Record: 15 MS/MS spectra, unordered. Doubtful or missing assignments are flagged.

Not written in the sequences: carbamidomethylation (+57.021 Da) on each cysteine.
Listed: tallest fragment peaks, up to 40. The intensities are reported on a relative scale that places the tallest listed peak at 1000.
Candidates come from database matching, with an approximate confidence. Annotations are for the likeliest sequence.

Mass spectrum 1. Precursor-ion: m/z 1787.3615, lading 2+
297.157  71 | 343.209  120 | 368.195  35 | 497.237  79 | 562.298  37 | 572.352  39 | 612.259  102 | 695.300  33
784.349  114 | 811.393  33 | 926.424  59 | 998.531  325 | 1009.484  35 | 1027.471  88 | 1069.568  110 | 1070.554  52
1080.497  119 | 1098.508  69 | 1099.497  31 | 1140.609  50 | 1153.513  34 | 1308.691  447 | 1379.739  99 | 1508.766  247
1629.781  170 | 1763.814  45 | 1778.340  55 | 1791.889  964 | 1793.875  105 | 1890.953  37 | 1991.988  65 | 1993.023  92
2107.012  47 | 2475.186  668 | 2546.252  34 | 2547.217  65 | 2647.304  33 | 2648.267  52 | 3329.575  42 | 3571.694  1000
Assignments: 343.209: y3; 572.352: y5; 998.531: y9; 1069.568: y10; 1140.609: y11; 1308.691: y13; 1379.739: y14; 1508.766: y15; 1791.889: y18; 1890.953: y19; 1991.988: y20; 2107.012: y21; 2475.186: y25; 2546.252: y26; 2647.304: y27; 1629.781: y33^2+; 3329.575: y34; 811.393: b9; 926.424: b10; 1027.471: b11; 1098.508: b12; 297.157: b4-H2O; 1080.497: b12-H2O; 1763.814: b19-H2O; 1778.340: precursor-NH3^2+; 368.195: internal-AAPQ; 497.237: internal-PQAAE; 612.259: internal-PQAAED
Possible sequences:
1) TAAAPQAAEDTAPAAEDTVPADEAPAAAPAEETKPAR selected as M+1: 99%
Bonds covered: 18 of 36; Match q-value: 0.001; Precursor neutral mass: 3572.708 Da (M+1 peak)

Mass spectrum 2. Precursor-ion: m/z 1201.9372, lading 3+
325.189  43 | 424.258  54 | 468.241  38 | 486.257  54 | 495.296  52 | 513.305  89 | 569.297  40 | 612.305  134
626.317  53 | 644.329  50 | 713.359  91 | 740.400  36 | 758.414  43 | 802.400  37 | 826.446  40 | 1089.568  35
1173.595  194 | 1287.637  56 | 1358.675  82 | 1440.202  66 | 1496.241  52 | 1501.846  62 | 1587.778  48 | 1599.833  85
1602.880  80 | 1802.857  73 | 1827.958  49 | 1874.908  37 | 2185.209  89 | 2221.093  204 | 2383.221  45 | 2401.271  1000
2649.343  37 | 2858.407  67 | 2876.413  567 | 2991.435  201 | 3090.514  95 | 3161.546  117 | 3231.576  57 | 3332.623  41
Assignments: 612.305: y6; 713.359: y7; 826.446: y8; 1173.595: y11; 1287.637: y12; 644.329: y12^2+; 1358.675: y13; 1802.857: y17; 2221.093: y21; 2876.413: y28; 2991.435: y29; 3090.514: y30; 3161.546: y31; 513.305: b6; 1496.241: b30^2+; 486.257: y9-H2O^2+; 2858.407: y28-H2O; 424.258: b5-H2O; 495.296: b6-H2O
Possible sequences:
1) GIVTAAVDPESGALTPLHATDEVANPSYLTPAPDGR selected as M+1: 90%
Bonds covered: 12 of 35; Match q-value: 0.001; Precursor neutral mass: 3602.790 Da (M+1 peak)

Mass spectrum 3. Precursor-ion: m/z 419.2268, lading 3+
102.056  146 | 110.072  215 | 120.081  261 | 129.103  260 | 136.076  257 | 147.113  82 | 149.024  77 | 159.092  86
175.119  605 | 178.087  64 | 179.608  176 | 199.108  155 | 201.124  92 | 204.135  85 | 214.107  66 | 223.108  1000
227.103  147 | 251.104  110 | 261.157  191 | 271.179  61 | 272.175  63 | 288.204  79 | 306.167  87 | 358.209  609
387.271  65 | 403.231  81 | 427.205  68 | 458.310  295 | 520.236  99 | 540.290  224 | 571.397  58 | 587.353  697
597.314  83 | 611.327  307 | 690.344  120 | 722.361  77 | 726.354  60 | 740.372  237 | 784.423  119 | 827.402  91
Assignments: 175.119: y1; 427.205: y3; 214.107: y3^2+; 540.290: y4; 597.314: y5; 726.354: y6; 827.402: y7; 102.056: imm(E); 110.072: imm(H); 159.092: imm(W)
Possible sequences:
1) KWLTEGLHDR selected as M+1: 99%
Bonds covered: 6 of 9; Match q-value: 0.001; Precursor neutral mass: 1254.659 Da (M+1 peak)

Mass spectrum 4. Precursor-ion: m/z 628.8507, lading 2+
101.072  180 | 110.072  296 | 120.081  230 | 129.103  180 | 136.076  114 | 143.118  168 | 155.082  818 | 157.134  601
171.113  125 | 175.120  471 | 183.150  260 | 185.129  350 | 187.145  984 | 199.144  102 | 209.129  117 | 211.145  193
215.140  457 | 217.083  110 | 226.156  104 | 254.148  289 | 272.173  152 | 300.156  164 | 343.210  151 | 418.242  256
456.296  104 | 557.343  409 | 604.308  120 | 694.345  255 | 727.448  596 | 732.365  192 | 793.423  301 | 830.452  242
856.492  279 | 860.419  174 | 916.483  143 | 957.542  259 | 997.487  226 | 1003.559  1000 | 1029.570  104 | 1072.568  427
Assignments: 175.120: y1; 272.173: y2; 343.210: y3; 456.296: y4; 557.343: y5; 727.448: y7; 856.492: y8; 957.542: y9; 1072.568: y10; 185.129: b2; 300.156: b3; 157.134: a2
Possible sequences:
1) ALDTEGITLAPR: 90%
Bonds covered: 9 of 11; Precursor neutral mass: 1255.687 Da

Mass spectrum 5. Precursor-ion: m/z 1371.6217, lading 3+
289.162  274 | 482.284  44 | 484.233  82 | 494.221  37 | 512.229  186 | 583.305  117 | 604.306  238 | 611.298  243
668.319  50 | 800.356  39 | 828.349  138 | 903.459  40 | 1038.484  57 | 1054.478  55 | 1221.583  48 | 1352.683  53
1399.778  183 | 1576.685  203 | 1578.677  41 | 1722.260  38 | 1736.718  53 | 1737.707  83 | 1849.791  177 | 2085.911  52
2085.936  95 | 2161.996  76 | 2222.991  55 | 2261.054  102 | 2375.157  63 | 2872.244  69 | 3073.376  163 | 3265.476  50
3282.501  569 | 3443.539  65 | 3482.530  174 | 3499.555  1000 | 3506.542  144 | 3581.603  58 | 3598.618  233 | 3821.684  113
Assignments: 289.162: y3; 604.306: y6; 484.233: y9^2+; 1054.478: y10; 1576.685: y14; 1736.718: y15; 1849.791: y16; 2085.911: y18; 2222.991: y19; 2872.244: y24; 3282.501: y28; 3499.555: y30; 3598.618: y31; 512.229: b4; 611.298: b5; 668.319: b6; 828.349: b7; 1038.484: b9; 2161.996: b18; 2261.054: b19; 3506.542: b29; 3821.684: b32; 3265.476: y28-NH3; 3482.530: y30-NH3; 3581.603: y31-NH3; 494.221: b4-H2O; 583.305: a5; 800.356: a7; 1737.707: y15 iso1
Possible sequences:
1) ICTHVGCPISLYEQQTHHVLCPCHQSTFDLSDGGR selected as M+3: 90%
Bonds covered: 16 of 34; Precursor neutral mass: 4111.843 Da (M+3 peak)

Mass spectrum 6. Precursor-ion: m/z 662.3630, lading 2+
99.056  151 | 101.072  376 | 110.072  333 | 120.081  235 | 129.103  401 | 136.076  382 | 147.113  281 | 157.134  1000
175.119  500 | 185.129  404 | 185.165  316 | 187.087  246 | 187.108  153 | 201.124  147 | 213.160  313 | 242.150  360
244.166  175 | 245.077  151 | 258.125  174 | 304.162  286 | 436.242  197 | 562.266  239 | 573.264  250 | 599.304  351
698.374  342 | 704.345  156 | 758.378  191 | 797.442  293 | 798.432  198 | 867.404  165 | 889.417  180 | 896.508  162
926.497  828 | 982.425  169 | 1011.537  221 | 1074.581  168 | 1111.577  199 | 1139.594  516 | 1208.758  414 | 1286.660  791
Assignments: 147.113: y1; 436.242: y4; 599.304: y5; 698.374: y6; 797.442: y7; 896.508: y8; 1011.537: y9; 1139.594: y11; 185.129: b2; 242.150: b3; 129.103: y1-H2O; 157.134: a2; 136.076: imm(Y)
Possible sequences:
1) ALGADVVVYSTTK: 99%
Bonds covered: 9 of 12; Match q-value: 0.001; Precursor neutral mass: 1322.711 Da

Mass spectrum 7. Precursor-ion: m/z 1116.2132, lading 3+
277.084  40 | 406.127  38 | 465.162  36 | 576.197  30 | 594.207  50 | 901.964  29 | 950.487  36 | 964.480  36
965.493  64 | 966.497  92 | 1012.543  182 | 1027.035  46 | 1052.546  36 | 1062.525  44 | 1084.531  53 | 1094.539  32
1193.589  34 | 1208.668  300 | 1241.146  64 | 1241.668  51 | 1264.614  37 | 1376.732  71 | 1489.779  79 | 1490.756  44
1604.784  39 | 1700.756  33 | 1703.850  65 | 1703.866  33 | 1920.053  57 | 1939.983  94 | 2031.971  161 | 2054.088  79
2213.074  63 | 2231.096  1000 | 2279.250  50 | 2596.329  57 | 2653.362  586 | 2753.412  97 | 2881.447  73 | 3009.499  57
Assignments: 1012.543: y9; 1208.668: y11; 1489.779: y14; 1604.784: y15; 1703.866: y16; 901.964: y17^2+; 1939.983: y18; 1027.035: y19^2+; 2279.250: y21; 1241.146: y23^2+; 2596.329: y24; 2653.362: y25; 1376.732: y26^2+; 2881.447: y27; 465.162: b4; 594.207: b5; 576.197: b5-H2O; 1094.539: precursor-CH4SO^3+; 277.084: internal-M[Oxidation]E; 406.127: internal-M[Oxidation]EE
Possible sequences:
1) STM[Oxidation]EEVGDSDLILHVVDGSHPVPEEQLAAVR selected as M+1: 90%
Bonds covered: 14 of 30; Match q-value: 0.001; Precursor neutral mass: 3345.618 Da (M+1 peak)

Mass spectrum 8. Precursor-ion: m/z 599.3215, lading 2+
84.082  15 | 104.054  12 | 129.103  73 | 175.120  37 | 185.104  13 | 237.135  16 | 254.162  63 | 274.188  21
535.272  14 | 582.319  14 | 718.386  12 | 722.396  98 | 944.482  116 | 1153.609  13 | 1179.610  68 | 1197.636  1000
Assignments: 175.120: y1; 718.386: y7; 944.482: y9; 254.162: b2; 237.135: b2-NH3; 1197.636: precursor
Possible sequences:
1) PRPETLSGQGR: 85%
2) another sequence or form: 15%
Bonds covered: 3 of 10; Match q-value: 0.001; Precursor neutral mass: 1196.628 Da

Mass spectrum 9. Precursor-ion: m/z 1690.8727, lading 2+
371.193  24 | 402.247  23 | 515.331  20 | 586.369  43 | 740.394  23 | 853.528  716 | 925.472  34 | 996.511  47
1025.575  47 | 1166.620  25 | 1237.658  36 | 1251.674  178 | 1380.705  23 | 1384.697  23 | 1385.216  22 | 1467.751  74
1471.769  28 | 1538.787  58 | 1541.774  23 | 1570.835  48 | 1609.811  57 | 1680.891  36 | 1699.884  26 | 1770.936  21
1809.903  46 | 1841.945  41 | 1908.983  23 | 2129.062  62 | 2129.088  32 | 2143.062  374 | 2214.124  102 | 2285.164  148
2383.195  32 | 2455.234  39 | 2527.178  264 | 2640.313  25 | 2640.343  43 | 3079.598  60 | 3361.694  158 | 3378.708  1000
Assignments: 402.247: y4; 515.331: y5; 586.369: y6; 853.528: y9; 1025.575: y11; 1251.674: y13; 1380.705: y14; 1467.751: y15; 1538.787: y16; 1609.811: y17; 1809.903: y19; 1908.983: y20; 2143.062: y22; 2214.124: y23; 2285.164: y24; 2455.234: y26; 2640.343: y29; 1384.697: y31^2+; 371.193: b4; 740.394: b8; 925.472: b11; 996.511: b12; 1166.620: b14; 1237.658: b15; 1471.769: b17; 1570.835: b18; 1699.884: b19; 1770.936: b20; 1841.945: b21; 2129.062: b24
Possible sequences:
1) ALDALQGAGGAAVAAPHVEAAASEPEGDPAVALGAVR selected as M+1: 99%
Bonds covered: 21 of 36; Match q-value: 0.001; Precursor neutral mass: 3379.731 Da (M+1 peak)

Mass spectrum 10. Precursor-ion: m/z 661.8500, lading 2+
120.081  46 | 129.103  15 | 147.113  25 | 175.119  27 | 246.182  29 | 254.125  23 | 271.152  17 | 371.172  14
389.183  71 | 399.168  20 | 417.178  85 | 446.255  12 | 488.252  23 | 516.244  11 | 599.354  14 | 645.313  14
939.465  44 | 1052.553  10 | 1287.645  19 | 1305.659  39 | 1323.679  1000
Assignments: 175.119: y1; 939.465: y9; 1052.553: y10; 271.152: b2; 254.125: b2-NH3
Possible sequences:
1) NRIPAAEANNPR: 90%
Bonds covered: 3 of 11; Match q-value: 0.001; Precursor neutral mass: 1321.685 Da

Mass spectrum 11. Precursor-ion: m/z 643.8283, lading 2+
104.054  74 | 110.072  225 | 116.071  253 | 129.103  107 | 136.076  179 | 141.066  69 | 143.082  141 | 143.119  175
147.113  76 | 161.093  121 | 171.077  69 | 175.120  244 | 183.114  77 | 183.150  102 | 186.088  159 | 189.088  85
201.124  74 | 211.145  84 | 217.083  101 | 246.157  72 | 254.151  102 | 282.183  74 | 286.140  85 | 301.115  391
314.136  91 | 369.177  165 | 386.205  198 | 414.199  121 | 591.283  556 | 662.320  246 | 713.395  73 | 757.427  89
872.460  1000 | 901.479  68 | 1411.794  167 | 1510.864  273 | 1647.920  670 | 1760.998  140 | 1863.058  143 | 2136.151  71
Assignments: 147.113: y1; 591.283: y5; 662.320: y6; 872.460: y8; 186.088: b3; 301.115: b4; 414.199: b5; 129.103: y1-H2O; 386.205: a5; 282.183: internal-PLA; 314.136: internal-PSE; 104.054: imm(M)
Possible sequences:
1) GGADLPLAPSEMK selected as M+1: 99%
Bonds covered: 6 of 12; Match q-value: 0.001; Precursor neutral mass: 1285.642 Da (M+1 peak)

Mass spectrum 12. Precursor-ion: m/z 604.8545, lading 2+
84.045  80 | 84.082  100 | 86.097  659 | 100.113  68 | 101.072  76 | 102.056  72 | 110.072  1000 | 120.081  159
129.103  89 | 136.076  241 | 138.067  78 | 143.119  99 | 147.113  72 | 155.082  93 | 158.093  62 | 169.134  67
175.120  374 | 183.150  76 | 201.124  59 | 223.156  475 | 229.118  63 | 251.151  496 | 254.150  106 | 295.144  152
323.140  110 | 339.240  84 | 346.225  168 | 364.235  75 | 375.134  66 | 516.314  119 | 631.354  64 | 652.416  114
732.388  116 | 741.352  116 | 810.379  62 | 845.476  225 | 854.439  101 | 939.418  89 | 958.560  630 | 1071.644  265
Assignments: 175.120: y1; 516.314: y4; 732.388: y6; 845.476: y7; 958.560: y8; 1071.644: y9; 251.151: b2; 364.235: b3; 158.093: y1-NH3; 346.225: b3-H2O; 223.156: a2; 84.045: imm(E-H2O); 86.097: imm(L/I); 102.056: imm(E); 110.072: imm(H)
Possible sequences:
1) HLLLTDELVR: 99%
Bonds covered: 6 of 9; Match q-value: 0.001; Precursor neutral mass: 1207.694 Da

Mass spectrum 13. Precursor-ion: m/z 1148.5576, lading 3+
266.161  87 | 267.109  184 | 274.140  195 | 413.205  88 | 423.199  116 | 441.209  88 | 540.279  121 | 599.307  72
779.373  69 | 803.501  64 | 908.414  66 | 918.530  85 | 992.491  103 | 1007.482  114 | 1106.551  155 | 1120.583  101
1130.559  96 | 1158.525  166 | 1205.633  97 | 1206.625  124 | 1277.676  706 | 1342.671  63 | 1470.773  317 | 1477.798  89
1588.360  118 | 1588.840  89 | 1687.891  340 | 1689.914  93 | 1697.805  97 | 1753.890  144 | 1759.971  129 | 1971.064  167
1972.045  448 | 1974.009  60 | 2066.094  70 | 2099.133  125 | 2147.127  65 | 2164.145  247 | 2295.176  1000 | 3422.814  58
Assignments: 274.140: y3; 599.307: y6; 992.491: b8; 1130.559: b10-H2O
Possible sequences:
1) KQWVADTYGVPQSQVPADAVTSSGSGLDPDISPA: 60%
2) another sequence or form: 40%
Precursor neutral mass: 3442.651 Da

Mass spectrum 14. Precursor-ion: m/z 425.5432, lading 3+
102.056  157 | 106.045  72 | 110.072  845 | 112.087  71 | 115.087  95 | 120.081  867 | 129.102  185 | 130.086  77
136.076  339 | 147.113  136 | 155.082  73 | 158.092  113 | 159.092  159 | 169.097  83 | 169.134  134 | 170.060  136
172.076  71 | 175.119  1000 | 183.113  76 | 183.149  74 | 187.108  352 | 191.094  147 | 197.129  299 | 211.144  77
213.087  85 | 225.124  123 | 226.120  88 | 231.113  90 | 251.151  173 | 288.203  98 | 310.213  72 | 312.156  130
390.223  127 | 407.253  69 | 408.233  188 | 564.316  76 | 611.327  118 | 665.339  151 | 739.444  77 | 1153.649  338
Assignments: 175.119: y1; 288.203: y2; 611.327: y5; 158.092: y1-NH3; 407.253: y3-H2O; 408.233: y3-NH3; 187.108: a2; 110.072: imm(H); 112.087: imm(R-NH3); 136.076: imm(Y)
Possible sequences:
1) DVLGDYADHLR selected as M+1: 40%
2) another sequence or form: 60%
Precursor neutral mass: 1273.608 Da (M+1 peak)

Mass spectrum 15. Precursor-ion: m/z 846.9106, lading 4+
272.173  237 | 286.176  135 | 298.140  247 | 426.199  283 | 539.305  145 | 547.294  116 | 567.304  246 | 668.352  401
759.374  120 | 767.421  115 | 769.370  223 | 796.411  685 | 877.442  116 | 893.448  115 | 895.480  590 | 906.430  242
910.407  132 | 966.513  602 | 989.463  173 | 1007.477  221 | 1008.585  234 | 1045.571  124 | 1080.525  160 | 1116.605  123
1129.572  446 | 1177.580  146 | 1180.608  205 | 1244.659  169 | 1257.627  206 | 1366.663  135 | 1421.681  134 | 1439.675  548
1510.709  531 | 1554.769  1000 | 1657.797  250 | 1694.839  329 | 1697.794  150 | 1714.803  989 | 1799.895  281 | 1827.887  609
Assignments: 272.173: y2; 567.304: y5; 668.352: y6; 796.411: y7; 895.480: y8; 966.513: y9; 1129.572: y10; 1257.627: y11; 1554.769: y14; 769.370: b7; 906.430: b8; 1007.477: b9; 1177.580: b11; 1439.675: b13; 1510.709: b14; 1657.797: b15; 1714.803: b16; 1827.887: b17; 989.463: b9-H2O; 1421.681: b13-H2O; 1697.794: b16-NH3; 1799.895: a17; 298.140: internal-PAE; 426.199: internal-PAEQ
Possible sequences:
1) M[Oxidation]TGHNVLHTLGFDAFGLPAEQYAVQTGTHPR selected as M+3: 95%
Bonds covered: 17 of 30; Precursor neutral mass: 3383.613 Da (M+3 peak)

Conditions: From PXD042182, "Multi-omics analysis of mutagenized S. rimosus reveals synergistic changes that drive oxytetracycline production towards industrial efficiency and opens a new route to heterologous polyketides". The specimen is from Streptomyces rimosus subsp. rimosus. For digestion, trypsin was used. Acquisition was done on Q Exactive HF. Fragment m/z values are singly charged equivalents where a charge could be assigned, and as recorded otherwise.